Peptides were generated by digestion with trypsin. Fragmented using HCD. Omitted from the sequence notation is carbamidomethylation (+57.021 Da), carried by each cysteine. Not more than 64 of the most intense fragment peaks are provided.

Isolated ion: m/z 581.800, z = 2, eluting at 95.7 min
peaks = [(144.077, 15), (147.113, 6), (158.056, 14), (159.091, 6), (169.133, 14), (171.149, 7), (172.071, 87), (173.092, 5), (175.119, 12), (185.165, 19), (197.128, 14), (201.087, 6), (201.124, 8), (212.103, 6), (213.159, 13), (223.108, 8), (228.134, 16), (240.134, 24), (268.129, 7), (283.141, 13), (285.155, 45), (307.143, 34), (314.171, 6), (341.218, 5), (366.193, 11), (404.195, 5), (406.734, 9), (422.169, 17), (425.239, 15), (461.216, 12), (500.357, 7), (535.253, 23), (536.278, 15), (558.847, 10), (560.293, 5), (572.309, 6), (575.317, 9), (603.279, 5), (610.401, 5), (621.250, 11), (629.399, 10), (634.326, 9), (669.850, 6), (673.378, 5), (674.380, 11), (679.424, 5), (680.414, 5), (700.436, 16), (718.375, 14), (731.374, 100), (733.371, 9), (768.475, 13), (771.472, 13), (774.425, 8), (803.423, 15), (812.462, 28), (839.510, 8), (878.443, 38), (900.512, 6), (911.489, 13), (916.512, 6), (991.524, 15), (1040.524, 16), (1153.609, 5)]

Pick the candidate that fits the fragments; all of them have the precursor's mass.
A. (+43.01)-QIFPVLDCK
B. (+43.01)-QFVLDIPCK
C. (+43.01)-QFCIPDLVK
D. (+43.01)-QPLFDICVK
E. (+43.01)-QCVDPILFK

Selected: A, (+43.01)-QIFPVLDCK. Matching b and y ions: 12 for A, 5 for B, 3 for C, 4 for D and 3 for E.

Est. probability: 99%
Assignments:
  731.374 y(6)
  172.071 b(1)
  285.155 b(2)
  878.443 y(7)
  307.143 y(2)
  535.253 y(4)
  185.165 internal VL-CO
  422.169 y(3)
  425.239 internal PVLD
  144.077 a(1)
  991.524 y(8)
  197.128 internal PV
  169.133 internal PV-CO
  213.159 internal VL
  366.193 y(6)^2+
  634.326 y(5)
  268.129 y(4)^2+
  147.113 y(1)